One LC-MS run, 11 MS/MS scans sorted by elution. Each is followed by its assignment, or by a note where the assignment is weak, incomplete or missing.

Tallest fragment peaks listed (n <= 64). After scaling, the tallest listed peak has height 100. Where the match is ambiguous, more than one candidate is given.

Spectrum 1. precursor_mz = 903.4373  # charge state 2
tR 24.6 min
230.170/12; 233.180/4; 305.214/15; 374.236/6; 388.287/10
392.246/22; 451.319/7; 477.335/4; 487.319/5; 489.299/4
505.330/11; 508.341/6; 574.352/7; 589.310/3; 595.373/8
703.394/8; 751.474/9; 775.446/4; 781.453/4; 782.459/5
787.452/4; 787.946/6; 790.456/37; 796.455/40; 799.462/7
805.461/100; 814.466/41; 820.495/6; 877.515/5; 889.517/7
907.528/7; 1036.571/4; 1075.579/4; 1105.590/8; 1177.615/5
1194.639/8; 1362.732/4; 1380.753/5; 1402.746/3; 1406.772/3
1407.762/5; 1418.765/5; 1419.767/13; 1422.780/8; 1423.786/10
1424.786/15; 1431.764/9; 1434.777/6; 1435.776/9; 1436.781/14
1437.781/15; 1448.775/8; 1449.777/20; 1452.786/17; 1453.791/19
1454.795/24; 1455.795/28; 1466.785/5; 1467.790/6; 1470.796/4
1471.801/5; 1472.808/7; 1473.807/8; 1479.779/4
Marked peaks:
451.319 → y1+ +K[+304.2071]
508.341 → y2+ +G
595.373 → y3+ +S
751.474 → y4+ +R
392.246 → b1+ +[+304.2071]-S
505.330 → b2+ +I
820.495 → y5-H3PO4+
907.528 → y6-H3PO4+
1036.571 → y7-H3PO4+
487.319 → b2-H2O+
574.352 → b3-H3PO4+
703.394 → b4-H3PO4+
477.335 → a2+
305.214 → tag ion
Match: [+304.2071]-SIS[+79.9663]ESS[+79.9663]RSGK[+304.2071] (85%)
Monoisotopic mass: 1804.8619 Da
Precursor mass error: -1.0 ppm
Species: Mus musculus

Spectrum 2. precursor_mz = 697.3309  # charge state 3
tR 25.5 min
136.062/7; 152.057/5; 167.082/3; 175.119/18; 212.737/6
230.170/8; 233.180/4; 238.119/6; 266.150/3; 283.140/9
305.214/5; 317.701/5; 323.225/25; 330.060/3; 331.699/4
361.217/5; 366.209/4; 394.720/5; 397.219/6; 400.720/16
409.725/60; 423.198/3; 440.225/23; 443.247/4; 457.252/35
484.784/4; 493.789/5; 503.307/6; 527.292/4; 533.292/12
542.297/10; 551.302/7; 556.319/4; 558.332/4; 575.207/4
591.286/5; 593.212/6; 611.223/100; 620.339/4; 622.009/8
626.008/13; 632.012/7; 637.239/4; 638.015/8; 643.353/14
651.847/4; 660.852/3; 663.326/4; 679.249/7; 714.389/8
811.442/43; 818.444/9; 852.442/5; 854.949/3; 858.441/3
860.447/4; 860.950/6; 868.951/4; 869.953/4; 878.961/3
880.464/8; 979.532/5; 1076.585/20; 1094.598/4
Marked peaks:
175.119 → y1+ +R
457.252 → y4+ +PGQ
556.319 → y5+ +V
643.353 → y6+ +S
714.389 → y7+ +A
811.442 → y8+ +P
331.699 → b3++ +[+304.2071]-RNS
440.225 → y4-NH3+
397.219 → y8-H2O++
880.464 → y9-H3PO4+
979.532 → y10-H3PO4+
1076.585 → y11-H3PO4+
558.332 → b2-NH3+
366.209 → b4-H3PO4++
818.444 → b5-H3PO4+
409.725 → b5-H3PO4++
591.286 → b8-H3PO4++
283.140 → int. PGQ
305.214 → tag ion
Match: [+304.2071]-RNSS[+79.9663]SPVS[+79.9663]PASVPGQR (50%) / [+304.2071]-RNSSS[+79.9663]PVS[+79.9663]PASVPGQR (45%)
Species: Mus musculus

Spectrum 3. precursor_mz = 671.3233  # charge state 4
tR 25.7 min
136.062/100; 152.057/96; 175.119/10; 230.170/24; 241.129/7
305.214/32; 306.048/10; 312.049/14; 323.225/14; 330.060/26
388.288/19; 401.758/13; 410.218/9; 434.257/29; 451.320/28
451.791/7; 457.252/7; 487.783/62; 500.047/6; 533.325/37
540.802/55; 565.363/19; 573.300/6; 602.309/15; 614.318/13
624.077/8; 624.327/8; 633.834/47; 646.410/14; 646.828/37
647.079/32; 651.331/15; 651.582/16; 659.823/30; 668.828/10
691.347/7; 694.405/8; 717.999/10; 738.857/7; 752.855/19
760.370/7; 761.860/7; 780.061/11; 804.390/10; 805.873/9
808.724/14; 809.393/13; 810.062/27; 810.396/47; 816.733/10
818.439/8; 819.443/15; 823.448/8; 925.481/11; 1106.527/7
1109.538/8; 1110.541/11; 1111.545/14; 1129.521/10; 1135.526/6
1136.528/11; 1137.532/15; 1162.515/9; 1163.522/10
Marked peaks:
451.320 → y1+ +K[+304.2071]
565.363 → y2+ +N
694.405 → y3+ +E
823.448 → y4+ +E
540.802 → y6++ +TR
633.834 → y8++ +GE
691.347 → y9++ +D
434.257 → b1+ +[+304.2071]-E
533.325 → b2+ +V
646.410 → b3+ +I
401.758 → b4++ +R
487.783 → b6++ +GD
805.873 → y11-H3PO4++
602.309 → b8-H3PO4++
659.823 → b9-H3PO4++
752.855 → b11-H3PO4++
646.828 → precursor-H3PO4++++
305.214 → tag ion
647.079 → precursor-H3PO4++++ isotope
Match: [+304.2071]-EVIRGDC[+57.0215]S[+79.9663]DGETREENK[+304.2071] (99%)
Monoisotopic mass: 2681.2613 Da
Precursor mass error: +1.0 ppm
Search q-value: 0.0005
Species: Mus musculus

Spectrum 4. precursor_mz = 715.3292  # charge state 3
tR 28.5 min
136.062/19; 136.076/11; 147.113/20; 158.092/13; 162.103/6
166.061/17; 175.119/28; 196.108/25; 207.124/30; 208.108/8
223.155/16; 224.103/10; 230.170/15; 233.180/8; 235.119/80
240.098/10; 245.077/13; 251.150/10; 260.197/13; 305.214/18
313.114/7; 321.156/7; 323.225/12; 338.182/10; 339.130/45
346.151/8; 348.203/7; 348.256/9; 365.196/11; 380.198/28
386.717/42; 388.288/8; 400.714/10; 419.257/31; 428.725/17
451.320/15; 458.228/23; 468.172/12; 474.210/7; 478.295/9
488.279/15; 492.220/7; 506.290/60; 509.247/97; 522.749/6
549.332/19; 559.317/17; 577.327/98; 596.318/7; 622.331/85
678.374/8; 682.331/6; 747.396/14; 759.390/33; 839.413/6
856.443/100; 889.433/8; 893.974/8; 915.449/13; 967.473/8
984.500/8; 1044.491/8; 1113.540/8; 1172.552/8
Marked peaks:
175.119 → y1+ +R
338.182 → y2+ +Y
509.247 → y4+ +GN
622.331 → y5+ +I
759.390 → y6+ +H
380.198 → y6++
856.443 → y7+ +P
428.725 → y7++
984.500 → y8+ +Q
1113.540 → y9+ +E
419.257 → b1+ +[+304.2071]-N
506.290 → b2+ +S
577.327 → b3+ +A
678.374 → b4+ +T
158.092 → y1-NH3+
321.156 → y2-NH3+
492.220 → y4-NH3+
839.413 → y7-NH3+
967.473 → y8-NH3+
488.279 → b2-H2O+
559.317 → b3-H2O+
747.396 → b5-H3PO4+
478.295 → a2+
549.332 → a3+
207.124 → int. PH-CO
223.155 → int. HI-CO
235.119 → int. PH
245.077 → int. DE
251.150 → int. HI
348.203 → int. PHI
682.331 → int. PHIGNY
136.076 → Imm-Y
305.214 → tag ion
Match: [+304.2071]-NSATS[+79.9663]ADEQPHIGNYR (98%)
Monoisotopic mass: 2142.9656 Da
Precursor mass error: +0.1 ppm
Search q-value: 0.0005
Species: Mus musculus

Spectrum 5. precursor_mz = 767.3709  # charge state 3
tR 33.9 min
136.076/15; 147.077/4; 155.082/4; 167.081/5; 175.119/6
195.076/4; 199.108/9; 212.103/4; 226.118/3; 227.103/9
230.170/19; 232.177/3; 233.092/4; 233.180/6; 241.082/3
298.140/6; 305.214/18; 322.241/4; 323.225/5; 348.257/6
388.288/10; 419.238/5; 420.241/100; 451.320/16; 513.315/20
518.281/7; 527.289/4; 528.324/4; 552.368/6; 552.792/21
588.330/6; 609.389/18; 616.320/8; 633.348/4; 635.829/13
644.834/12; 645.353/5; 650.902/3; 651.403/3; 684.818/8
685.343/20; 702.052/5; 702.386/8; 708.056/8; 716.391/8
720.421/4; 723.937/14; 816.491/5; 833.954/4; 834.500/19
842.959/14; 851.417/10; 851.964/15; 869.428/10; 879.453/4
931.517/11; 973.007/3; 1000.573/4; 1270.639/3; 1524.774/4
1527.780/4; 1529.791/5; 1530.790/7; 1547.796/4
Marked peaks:
451.320 → y1+ +K[+304.2071]
552.368 → y2+ +T
609.389 → y3+ +G
834.500 → y5+ +PQ
420.241 → b1+ +[+304.2071]-D
588.330 → b3+ +PA
645.353 → b4+ +G
716.391 → b5+ +A
879.453 → b6+ +Y
518.281 → b7++ +R
720.421 → y4-NH3+
816.491 → y5-H2O+
1000.573 → y7-H3PO4+
552.792 → b8-H3PO4++
684.818 → b10-H3PO4++
226.118 → int. PQ
616.320 → int. PAGAYR
136.076 → Imm-Y
305.214 → tag ion
Match: [+304.2071]-DPAGAYRS[+79.9663]PS[+79.9663]PQGTK[+304.2071] (99%)
Monoisotopic mass: 2299.0896 Da
Precursor mass error: +0.5 ppm
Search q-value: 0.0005
Species: Mus musculus

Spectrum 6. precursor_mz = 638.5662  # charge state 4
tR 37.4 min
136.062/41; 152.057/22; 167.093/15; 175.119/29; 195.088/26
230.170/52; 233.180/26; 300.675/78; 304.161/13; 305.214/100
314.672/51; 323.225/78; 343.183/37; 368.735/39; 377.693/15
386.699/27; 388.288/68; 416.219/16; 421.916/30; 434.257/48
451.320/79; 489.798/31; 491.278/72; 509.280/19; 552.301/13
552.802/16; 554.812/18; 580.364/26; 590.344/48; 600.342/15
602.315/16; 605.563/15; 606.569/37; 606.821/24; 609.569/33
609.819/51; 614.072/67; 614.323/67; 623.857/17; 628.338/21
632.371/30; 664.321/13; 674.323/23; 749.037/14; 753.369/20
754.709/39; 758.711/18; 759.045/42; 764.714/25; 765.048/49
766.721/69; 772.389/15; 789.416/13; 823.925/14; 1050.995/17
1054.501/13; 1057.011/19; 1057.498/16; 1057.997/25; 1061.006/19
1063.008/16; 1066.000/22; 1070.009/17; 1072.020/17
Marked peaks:
451.320 → y1+ +K[+304.2071]
580.364 → y2+ +E
368.735 → y3++ +R
489.798 → y5++ +LE
632.371 → y7++ +RE
421.916 → y7+++
509.280 → y9+++ +FD
434.257 → b1+ +[+304.2071]-E
491.278 → b2+ +G
628.338 → b3+ +H
314.672 → b3++
343.183 → b4++ +G
772.389 → b5+ +S
386.699 → b5++
623.857 → y7-NH3++
1050.995 → y15-NH3++
377.693 → b5-H2O++
600.342 → a3+
614.072 → precursor-H3PO4++++
305.214 → tag ion
614.323 → precursor-H3PO4++++ isotope
Match: [+304.2071]-EGHGSSS[+79.9663]FDRELEREK[+304.2071] (45%) / [+304.2071]-EGHGSS[+79.9663]SFDRELEREK[+304.2071] (45%) / [+304.2071]-EGHGS[+79.9663]SSFDRELEREK[+304.2071] (10%)
Species: Mus musculus

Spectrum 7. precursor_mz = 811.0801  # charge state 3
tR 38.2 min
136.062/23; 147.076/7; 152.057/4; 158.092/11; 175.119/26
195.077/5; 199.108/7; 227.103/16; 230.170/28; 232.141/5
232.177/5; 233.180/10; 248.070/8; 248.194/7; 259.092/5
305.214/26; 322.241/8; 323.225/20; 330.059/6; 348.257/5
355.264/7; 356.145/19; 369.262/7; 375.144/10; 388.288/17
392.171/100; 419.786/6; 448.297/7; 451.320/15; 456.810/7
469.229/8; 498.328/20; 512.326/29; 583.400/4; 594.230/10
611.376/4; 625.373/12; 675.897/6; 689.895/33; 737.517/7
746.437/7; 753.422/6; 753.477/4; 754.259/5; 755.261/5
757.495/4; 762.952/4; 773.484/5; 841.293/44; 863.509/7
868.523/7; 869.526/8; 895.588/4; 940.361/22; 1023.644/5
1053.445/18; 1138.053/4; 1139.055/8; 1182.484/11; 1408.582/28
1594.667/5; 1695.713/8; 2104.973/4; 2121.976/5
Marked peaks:
175.119 → y1+ +R
232.141 → y2+ +G
392.171 → y3+ +C[+57.0215]
594.230 → y5+ +SD
754.259 → y6+ +C[+57.0215]
841.293 → y7+ +S
940.361 → y8+ +V
1053.445 → y9+ +L
1182.484 → y10+ +E
1408.582 → y12+ +PE
737.517 → b1+ +[+304.2071]-K[+304.2071]
369.262 → b1++
419.786 → b2++ +T
895.588 → b3+ +G
448.297 → b3++
1023.644 → b4+ +Q
512.326 → b4++
625.373 → b6++ +PE
689.895 → b7++ +E
746.437 → b8++ +L
158.092 → y1-NH3+
375.144 → y3-NH3+
199.108 → int. PE-CO
227.103 → int. PE
248.070 → int. SC[+57.0215]
259.092 → int. EE
356.145 → int. PEE
469.229 → int. PEEL
305.214 → tag ion
Match: [+304.2071]-K[+304.2071]TGQPEELVSC[+57.0215]SDC[+57.0215]GR (99%)
Monoisotopic mass: 2430.2128 Da
Precursor mass error: +2.3 ppm
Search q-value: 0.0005
Species: Mus musculus

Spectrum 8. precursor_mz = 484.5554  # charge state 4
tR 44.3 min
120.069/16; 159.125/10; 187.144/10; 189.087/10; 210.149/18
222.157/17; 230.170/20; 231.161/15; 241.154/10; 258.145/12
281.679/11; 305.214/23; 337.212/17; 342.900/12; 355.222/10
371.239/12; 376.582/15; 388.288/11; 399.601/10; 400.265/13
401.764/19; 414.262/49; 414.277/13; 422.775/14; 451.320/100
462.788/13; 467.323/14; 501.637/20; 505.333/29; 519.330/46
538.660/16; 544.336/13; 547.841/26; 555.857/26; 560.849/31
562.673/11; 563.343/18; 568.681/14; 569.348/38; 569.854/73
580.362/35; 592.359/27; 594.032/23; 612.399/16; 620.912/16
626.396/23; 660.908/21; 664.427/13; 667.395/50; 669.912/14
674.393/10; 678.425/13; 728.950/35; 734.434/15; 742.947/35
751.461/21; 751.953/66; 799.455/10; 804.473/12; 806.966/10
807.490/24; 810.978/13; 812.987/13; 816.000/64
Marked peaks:
451.320 → y1+ +K[+304.2071]
580.362 → y2+ +E
667.395 → y3+ +S
231.161 → b1++ +[+304.2071]-R
422.775 → b4++ +LNR
678.425 → b9++
742.947 → b10++ +E
281.679 → y2-H2O++
728.950 → y10-H2O++
414.262 → b4-NH3++
462.788 → b5-NH3++
519.330 → b6-NH3++
569.854 → b7-NH3++
626.396 → b8-NH3++
669.912 → b9-NH3++
734.434 → b10-NH3++
305.214 → tag ion
Match: [+304.2071]-RLNRPLTLSEK[+304.2071] (98%)
Monoisotopic mass: 1934.1922 Da
Precursor mass error: +0.1 ppm
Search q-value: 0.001
Species: Mus musculus

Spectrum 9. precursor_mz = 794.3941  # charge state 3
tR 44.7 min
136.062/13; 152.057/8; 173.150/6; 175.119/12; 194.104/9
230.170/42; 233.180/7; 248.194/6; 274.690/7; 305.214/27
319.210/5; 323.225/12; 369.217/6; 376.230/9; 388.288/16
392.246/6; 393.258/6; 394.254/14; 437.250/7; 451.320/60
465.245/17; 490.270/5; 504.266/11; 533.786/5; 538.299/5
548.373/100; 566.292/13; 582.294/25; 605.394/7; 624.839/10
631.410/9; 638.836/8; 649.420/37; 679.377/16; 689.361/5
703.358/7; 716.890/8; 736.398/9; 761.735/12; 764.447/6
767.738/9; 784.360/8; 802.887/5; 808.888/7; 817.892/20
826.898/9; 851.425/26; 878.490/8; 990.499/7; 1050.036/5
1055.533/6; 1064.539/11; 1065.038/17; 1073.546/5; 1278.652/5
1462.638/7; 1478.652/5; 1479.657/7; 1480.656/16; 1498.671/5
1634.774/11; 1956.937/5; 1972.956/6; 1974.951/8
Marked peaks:
451.320 → y1+ +K[+304.2071]
548.373 → y2+ +P
274.690 → y2++
649.420 → y3+ +T
764.447 → y4+ +D
878.490 → y5+ +N
465.245 → b1+ +[+304.2071]-C[+57.0215]
566.292 → b2+ +T
679.377 → b3+ +L
736.398 → b4+ +G
851.425 → b5+ +D
504.266 → b6++ +R
631.410 → y3-H2O+
716.890 → y10-H3PO4++
990.499 → b6-NH3+
582.294 → b8-H3PO4++
638.836 → b9-H3PO4++
703.358 → b10-H3PO4++
1634.774 → b12-H3PO4+
817.892 → b12-H3PO4++
437.250 → a1+
538.299 → a2+
761.735 → precursor-H3PO4+++
305.214 → tag ion
Match: [+304.2071]-C[+57.0215]TLGDRSS[+79.9663]LENDTPK[+304.2071] (55%) / [+304.2071]-C[+57.0215]TLGDRS[+79.9663]SLENDTPK[+304.2071] (45%)
Species: Mus musculus

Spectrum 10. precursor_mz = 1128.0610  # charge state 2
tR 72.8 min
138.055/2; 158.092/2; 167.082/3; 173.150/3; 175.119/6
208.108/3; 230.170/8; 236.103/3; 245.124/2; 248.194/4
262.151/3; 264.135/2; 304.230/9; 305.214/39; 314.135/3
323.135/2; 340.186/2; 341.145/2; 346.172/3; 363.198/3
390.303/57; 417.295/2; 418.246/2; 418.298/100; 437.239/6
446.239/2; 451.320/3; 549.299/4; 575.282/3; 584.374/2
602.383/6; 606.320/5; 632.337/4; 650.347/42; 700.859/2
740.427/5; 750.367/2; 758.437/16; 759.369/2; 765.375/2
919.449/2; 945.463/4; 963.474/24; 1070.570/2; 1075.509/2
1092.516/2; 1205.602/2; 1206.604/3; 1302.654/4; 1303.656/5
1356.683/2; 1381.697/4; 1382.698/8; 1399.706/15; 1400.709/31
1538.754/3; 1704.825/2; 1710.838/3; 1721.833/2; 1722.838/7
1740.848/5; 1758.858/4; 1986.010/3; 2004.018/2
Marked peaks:
175.119 → y1+ +R
262.151 → y2+ +S
363.198 → y3+ +T
549.299 → y5+ +SV
650.347 → y6+ +T
765.375 → y7+ +D
963.474 → y9+ +PT
1092.516 → y10+ +E
1205.602 → y11+ +L
1302.654 → y12+ +P
1399.706 → y13+ +P
418.298 → b1+ +[+304.2071]-L
602.383 → b3+ +PS
158.092 → y1-NH3+
245.124 → y2-NH3+
346.172 → y3-NH3+
632.337 → y6-H2O+
945.463 → y9-H2O+
1381.697 → y13-H2O+
584.374 → b3-H2O+
758.437 → b5-H3PO4+
390.303 → a1+
314.135 → int. PTD
340.186 → int. PLE
437.239 → int. PPLE
305.214 → tag ion
1206.604 → y11+ isotope
1303.656 → y12+ isotope
Match: [+304.2071]-LPSSS[+79.9663]PPLEPTDTSVTSR (80%) / [+304.2071]-LPSS[+79.9663]SPPLEPTDTSVTSR (15%)
Species: Mus musculus

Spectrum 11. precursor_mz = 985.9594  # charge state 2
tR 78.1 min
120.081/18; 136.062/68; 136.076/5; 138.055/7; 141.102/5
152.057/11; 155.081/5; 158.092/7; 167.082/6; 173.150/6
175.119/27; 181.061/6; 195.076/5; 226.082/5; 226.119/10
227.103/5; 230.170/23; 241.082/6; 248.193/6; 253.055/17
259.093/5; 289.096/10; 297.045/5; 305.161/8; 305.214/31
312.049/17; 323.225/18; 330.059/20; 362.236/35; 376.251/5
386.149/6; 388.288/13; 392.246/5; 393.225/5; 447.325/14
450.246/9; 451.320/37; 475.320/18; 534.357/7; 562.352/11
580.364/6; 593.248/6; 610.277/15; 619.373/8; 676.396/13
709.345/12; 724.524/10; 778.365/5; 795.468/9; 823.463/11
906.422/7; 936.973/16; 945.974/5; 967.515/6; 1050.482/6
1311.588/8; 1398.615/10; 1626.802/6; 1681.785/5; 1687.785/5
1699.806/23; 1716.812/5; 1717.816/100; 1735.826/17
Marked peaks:
175.119 → y1+ +R
393.225 → y3+ +AF
450.246 → y4+ +G
610.277 → y5+ +C[+57.0215]
709.345 → y6+ +V
362.236 → b1+ +[+304.2071]-G
475.320 → b2+ +L
562.352 → b3+ +S
619.373 → b4+ +G
676.396 → b5+ +G
823.463 → b6+ +F
967.515 → b8+ +GS
158.092 → y1-NH3+
305.161 → y2-NH3+
593.248 → y5-NH3+
778.365 → y7-H3PO4+
906.422 → y8-H3PO4+
1050.482 → y10-H3PO4+
1311.588 → y13-H3PO4+
1398.615 → y14-H3PO4+
447.325 → a2+
534.357 → a3+
795.468 → a6+
936.973 → precursor-H3PO4++
289.096 → int. C[+57.0215]GA
120.081 → Imm-F
305.214 → tag ion
Match: [+304.2071]-GLSGGFGSQS[+79.9663]VC[+57.0215]GAFR (99%)
Monoisotopic mass: 1969.9042 Da
Precursor mass error: +0.0 ppm
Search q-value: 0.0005

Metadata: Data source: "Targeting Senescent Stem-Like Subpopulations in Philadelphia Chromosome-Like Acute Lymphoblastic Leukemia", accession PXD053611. Sample from Mus musculus. The study looks for mechanisms of therapeutic escape in CRLF2-rearranged Ph-like acute lymphoblastic leukemia patient-derived xenografts treated in vivo with the JAK inhibitor ruxolitinib. Leukemia cells harvested at five treatment timepoints from two xenograft models were combined in one TMT16 phosphoproteomics pool. The pool was fractionated, and each run is one fraction. Recorded for this sample: run type: fraction series; material: leukemia cells from xenograft; health: CRLF2-rearranged Ph-like B-cell acute lymphoblastic leukemia; treatment: ruxolitinib in vivo; extract: TiO2 phosphopeptide enrichment; mixed channels: ruxolitinib 0, 3, 7, 28, 56 days in two xenograft models; fraction: 2. Digest: trypsin. MS/MS on Q Exactive HF, fragmentation by HCD.